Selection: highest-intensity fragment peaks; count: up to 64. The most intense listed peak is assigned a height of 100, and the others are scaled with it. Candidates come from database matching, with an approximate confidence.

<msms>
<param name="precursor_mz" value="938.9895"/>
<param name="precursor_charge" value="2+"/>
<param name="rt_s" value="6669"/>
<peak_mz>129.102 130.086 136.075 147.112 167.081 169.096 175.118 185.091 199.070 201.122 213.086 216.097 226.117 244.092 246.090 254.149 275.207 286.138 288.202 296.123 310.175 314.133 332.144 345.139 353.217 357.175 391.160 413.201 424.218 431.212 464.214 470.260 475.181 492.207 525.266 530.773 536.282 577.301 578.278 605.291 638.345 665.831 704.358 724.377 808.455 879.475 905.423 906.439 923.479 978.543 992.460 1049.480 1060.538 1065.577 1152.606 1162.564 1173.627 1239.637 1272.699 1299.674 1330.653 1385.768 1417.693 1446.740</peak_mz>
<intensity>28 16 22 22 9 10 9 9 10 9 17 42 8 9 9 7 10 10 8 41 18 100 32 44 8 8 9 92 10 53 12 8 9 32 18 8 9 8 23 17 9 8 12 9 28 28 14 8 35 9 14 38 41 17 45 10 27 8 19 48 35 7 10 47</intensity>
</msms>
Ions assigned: 147.112 is y1 +K, 310.175 is y2 +Y, 424.218 is y3 +N, 525.266 is y4 +T, 638.345 is y5 +I, 808.455 is y7 +GI, 923.479 is y8 +N[Deamidated], 1060.538 is y9 +H, 530.773 is y9(2+), 1173.627 is y10 +I, 1272.699 is y11 +V, 1385.768 is y12 +I, 216.097 is b2 +TN, 345.139 is b3 +E, 492.207 is b4 +F, 605.291 is b5 +I, 704.358 is b6 +V, 1239.637 is b11, 129.102 is y1-H2O, 130.086 is y1-NH3, 199.070 is b2-NH3, 475.181 is b4-NH3, 464.214 is a4, 286.138 is internal N[Deamidated]GI, 391.160 is internal NEF, 136.075 is immonium Y
Candidate peptides: {"TNEFIVIHN[Deamidated]GIITNYK": 0.99}
Modifications: deamidation on N9 | Molecular formula: C86H133N21O26 | Calculated mass: 1875.9731 Da | Precursor mass error: -4.6 ppm | Backbone bonds with an ion: 13 of 15 | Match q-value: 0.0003 | Stretches of unproven order: T1-N2, G10-I11

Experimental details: Source species: Sparus aurata. Sample conditions: material: skin mucus; treatment: hypoxia. Enzyme: trypsin. Mass spectrometer: Q Exactive.